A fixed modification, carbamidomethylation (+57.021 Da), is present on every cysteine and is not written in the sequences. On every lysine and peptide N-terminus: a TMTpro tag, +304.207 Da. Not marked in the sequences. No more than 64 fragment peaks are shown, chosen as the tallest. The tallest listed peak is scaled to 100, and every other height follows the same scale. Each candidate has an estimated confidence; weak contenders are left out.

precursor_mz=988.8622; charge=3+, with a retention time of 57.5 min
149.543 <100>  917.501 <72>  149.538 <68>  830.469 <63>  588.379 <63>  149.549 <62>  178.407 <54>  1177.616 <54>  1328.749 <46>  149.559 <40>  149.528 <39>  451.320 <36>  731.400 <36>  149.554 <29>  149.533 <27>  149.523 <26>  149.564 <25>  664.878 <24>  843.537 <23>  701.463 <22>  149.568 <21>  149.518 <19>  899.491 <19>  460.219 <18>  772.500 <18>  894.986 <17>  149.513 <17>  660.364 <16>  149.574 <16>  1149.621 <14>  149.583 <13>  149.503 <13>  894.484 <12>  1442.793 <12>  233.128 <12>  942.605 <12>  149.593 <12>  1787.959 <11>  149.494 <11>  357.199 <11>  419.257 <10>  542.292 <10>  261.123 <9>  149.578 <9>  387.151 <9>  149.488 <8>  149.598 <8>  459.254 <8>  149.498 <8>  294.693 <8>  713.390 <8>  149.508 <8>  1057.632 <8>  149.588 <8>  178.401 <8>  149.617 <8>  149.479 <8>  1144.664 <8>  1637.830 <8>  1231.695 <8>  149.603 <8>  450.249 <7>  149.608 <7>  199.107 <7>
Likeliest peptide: GGPGSAVSPYPTFNPSSDVAALHK
Chance of being right: 99%
Modifications: only the fixed ones | Chemical formula: C121[13C]14H208N30[15N]4O40 | Calculated mass: 2963.5638 Da | Precursor mass error: +0.3 ppm | Explained intensity: 48% | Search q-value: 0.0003 | Protein match: Annexin A1 (ANXA1, P04083) | Protein positions: 30-53 | Taxon: Homo sapiens | Residues the ladder does not order: G1-G2, P3-S5, P9-Y10, P11-F13
Peak assignments:
199.107,internal-PT
233.128,internal-PY-CO
261.123,internal-PY
294.693,y2++
387.151,internal-PSSD
419.257,b2
451.320,y1
460.219,internal-PTFN
588.379,y2
660.364,b5
664.878,y10++
701.463,y3
713.390,b6-H2O
731.400,b6
772.500,y4
830.469,b7
843.537,y5
894.484,y14++
894.986,y14++ iso1
899.491,b8-H2O
917.501,b8
942.605,y6
1057.632,y7
1144.664,y8
1149.621,a10
1177.616,b10
1231.695,y9
1328.749,y10
1442.793,y11
1787.959,y14

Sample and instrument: The material is from Homo sapiens. Experimental condition: strain: HCT116; material: cell lysate; extract: soluble fraction after 48-58 °C heat gradient; multiplexed treatments: water control, O-acetyl-ADP-ribose, ADP-ribose, nicotinamide, NAD, AMP (1 mM each). The sample was digested using trypsin. MS instrument: Orbitrap Fusion Lumos | fragmentation: HCD.